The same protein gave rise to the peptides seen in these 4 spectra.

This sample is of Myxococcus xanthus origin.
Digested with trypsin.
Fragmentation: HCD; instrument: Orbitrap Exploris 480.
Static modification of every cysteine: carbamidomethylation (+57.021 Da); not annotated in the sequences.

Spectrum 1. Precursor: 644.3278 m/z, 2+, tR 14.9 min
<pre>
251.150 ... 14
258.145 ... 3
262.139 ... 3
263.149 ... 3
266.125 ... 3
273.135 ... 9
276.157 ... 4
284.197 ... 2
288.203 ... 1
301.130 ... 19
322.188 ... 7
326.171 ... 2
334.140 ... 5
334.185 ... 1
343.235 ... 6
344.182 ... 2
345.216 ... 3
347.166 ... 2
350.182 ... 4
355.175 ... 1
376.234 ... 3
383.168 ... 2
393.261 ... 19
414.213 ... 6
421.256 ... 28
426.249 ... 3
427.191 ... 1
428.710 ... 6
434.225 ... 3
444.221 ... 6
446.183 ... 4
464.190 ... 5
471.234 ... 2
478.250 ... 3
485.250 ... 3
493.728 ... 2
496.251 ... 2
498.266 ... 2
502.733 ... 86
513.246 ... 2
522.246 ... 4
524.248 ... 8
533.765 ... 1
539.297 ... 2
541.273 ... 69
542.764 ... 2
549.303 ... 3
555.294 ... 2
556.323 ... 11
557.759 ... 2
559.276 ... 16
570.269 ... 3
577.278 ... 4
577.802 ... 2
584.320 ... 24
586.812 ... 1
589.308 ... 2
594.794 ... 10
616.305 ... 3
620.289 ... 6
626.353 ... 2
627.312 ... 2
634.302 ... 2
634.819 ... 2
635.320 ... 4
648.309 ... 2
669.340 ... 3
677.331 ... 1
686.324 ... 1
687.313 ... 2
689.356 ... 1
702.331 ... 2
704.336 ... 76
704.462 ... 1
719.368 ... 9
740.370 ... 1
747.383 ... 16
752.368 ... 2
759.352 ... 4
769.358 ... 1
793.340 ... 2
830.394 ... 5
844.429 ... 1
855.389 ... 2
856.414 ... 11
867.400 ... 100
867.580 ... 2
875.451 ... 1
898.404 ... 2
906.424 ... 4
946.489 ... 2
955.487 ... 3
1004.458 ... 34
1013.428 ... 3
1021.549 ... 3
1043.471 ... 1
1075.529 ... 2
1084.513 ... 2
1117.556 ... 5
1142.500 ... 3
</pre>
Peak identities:
* 867.40 = y7
* 502.73 = y8++
* 704.34 = y6
* 541.27 = y5
* 1004.46 = y8
* 421.26 = b4
* 584.32 = b5
* 393.26 = a4
* 301.13 = internal HY
* 559.28 = y9++
* 747.38 = b6
* 251.15 = internal IH
* 556.32 = a5
* 594.79 = y10++
* 273.14 = internal HY-CO
* 524.25 = y5-NH3
* 322.19 = internal AIH
* 414.21 = internal IHY
* 444.22 = y4
* 464.19 = internal HYY
* 635.32 = p-H2O++
* 577.28 = internal IHYY
* 485.25 = internal AIHY
* 549.30 = b9++
* 493.73 = y8-H2O++
* 687.31 = y6-NH3
* 347.17 = y3
* 284.20 = b3
* 427.19 = y4-NH3
* 686.32 = y6-H2O
* 844.43 = b7
Proposed peptides:
- VAIHYYPPRGD, confident

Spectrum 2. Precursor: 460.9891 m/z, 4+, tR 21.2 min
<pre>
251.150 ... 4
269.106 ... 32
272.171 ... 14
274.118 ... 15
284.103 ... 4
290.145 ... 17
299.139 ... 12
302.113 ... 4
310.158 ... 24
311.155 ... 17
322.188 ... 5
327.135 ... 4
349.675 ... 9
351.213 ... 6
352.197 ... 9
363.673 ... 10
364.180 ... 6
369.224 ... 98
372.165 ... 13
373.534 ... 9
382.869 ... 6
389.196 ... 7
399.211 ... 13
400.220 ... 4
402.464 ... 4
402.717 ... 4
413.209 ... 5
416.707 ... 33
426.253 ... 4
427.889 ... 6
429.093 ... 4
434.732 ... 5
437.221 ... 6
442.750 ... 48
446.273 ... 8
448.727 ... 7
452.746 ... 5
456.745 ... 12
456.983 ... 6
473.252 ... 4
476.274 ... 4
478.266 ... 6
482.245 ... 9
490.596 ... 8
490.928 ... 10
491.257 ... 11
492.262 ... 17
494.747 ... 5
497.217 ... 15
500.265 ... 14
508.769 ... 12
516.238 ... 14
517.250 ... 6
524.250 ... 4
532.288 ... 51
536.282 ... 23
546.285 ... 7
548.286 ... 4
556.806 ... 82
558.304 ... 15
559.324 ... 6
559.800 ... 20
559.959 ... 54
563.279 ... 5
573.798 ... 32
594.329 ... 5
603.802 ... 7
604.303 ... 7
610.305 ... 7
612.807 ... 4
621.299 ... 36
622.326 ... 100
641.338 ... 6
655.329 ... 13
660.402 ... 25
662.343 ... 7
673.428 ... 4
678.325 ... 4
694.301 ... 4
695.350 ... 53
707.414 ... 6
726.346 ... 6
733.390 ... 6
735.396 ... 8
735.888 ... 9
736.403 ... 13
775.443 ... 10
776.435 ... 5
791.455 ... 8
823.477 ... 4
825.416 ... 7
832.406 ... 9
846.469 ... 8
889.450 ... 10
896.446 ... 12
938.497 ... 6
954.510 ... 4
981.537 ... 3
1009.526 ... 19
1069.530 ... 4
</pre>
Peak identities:
* 369.22 = y3
* 559.96 = y12+++
* 695.35 = y5
* 532.29 = y4
* 416.71 = y6++
* 573.80 = b8++
* 536.28 = y11+++
* 1009.53 = b7
* 558.30 = y9++
* 272.17 = y2
* 372.17 = b3
* 655.33 = b9++
* 508.77 = y8++
* 896.45 = b6
* 363.67 = b4++
* 490.93 = y10+++ iso1
* 832.41 = y6
* 352.20 = y3-NH3
* 490.60 = y10+++
* 735.40 = y10++
* 662.34 = internal AHK[Biotin]V
* 825.42 = b5
* 448.73 = b6++
* 726.35 = b4
* 437.22 = b9+++
* 382.87 = b8+++
* 351.21 = y3-H2O
* 413.21 = b5++
* 322.19 = internal AIH
* 563.28 = internal AHK[Biotin]
* 402.72 = y11++++ iso1
* 678.33 = y5-NH3
* 473.25 = y7++
* 402.46 = y11++++
* 981.54 = a7
Proposed peptides:
- YAHK[Biotin]VAIHYYPPR, probable

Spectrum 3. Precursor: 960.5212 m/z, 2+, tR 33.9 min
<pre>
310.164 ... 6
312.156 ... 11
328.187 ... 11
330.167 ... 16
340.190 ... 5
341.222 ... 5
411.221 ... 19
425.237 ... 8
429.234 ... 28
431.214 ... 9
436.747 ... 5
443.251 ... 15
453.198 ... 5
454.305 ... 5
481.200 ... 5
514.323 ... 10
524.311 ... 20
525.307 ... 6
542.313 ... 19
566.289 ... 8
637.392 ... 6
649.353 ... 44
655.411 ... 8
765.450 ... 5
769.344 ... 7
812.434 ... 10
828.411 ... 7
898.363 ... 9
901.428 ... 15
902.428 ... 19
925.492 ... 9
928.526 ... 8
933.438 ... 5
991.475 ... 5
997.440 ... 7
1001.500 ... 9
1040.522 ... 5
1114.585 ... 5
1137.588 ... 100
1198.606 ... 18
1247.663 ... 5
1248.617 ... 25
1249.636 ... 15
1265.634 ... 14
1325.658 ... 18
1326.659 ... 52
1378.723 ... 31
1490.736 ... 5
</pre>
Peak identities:
* 1137.59 = y9
* 649.35 = y5
* 1378.72 = y11
* 429.23 = b4
* 1248.62 = y10-NH3
* 524.31 = b5-H2O
* 542.31 = b5
* 411.22 = b4-H2O
* 330.17 = internal LDT
* 443.25 = internal LDTI
* 1265.63 = y10
* 312.16 = internal LDT-H2O
* 328.19 = b3
* 514.32 = a5
* 812.43 = y6
* 925.49 = y7
* 655.41 = b6
* 637.39 = b6-H2O
* 1040.52 = y8
* 765.45 = b7-H2O
Proposed peptides:
- VLDTILQPDLYPELYK, confident

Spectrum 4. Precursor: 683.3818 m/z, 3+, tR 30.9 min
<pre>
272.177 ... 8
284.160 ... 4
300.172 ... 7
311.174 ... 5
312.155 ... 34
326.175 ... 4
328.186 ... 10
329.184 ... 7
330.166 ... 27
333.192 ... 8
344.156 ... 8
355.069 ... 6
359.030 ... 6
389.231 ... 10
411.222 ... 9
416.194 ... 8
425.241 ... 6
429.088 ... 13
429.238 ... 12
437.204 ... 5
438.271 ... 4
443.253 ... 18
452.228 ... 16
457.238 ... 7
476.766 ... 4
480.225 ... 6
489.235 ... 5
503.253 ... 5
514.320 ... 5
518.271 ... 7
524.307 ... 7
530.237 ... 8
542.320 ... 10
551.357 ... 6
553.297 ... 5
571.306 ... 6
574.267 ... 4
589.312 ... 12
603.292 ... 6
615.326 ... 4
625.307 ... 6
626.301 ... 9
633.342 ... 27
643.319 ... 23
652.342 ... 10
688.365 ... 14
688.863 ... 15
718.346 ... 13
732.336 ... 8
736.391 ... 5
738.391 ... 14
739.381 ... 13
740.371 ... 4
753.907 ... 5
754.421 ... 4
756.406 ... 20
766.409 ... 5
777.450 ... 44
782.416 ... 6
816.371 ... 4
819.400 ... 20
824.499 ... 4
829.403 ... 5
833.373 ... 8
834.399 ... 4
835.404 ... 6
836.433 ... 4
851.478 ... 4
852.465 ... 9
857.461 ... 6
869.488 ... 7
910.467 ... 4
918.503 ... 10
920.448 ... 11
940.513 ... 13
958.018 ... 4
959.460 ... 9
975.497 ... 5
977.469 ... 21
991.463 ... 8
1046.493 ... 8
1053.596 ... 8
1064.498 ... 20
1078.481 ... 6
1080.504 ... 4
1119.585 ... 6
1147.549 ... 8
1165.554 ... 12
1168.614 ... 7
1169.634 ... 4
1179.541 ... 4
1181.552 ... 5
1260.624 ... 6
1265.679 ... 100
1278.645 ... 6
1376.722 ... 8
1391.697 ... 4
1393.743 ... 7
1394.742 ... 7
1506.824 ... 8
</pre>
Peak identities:
* 1265.68 = y10
* 777.45 = y6
* 312.16 = internal LDT-H2O
* 330.17 = internal LDT
* 633.34 = y10++
* 443.25 = internal LDTI
* 688.86 = y11-NH3++
* 688.37 = y11-H2O++
* 940.51 = y7
* 429.24 = b4
* 328.19 = b3
* 542.32 = b5
* 918.50 = y15++
* 389.23 = y6++
* 411.22 = b4-H2O
* 852.47 = y14-NH3++
* 1376.72 = y11-NH3
* 1506.82 = y12
* 1053.60 = y8
* 1394.74 = y11 iso1
* 1168.61 = y9
* 1393.74 = y11
* 524.31 = b5-H2O
* 551.36 = y4
* 489.24 = internal PDLY
* 503.25 = internal LYPE
* 753.91 = y12++
* 514.32 = a5
* 438.27 = y3
Proposed peptides:
- VLDTILQPDLYPELYKK, confident

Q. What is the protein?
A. Myo-inositol-1-phosphate synthase (MXAN_0452, Q1DF51).

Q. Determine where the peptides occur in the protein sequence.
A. VLDTILQPDLYPELYK (300-315), VLDTILQPDLYPELYKK (300-316), YAHKVAIHYYPPR (317-329), VAIHYYPPRGD (321-331).

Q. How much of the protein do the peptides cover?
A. 32 of its 444 residues (7%).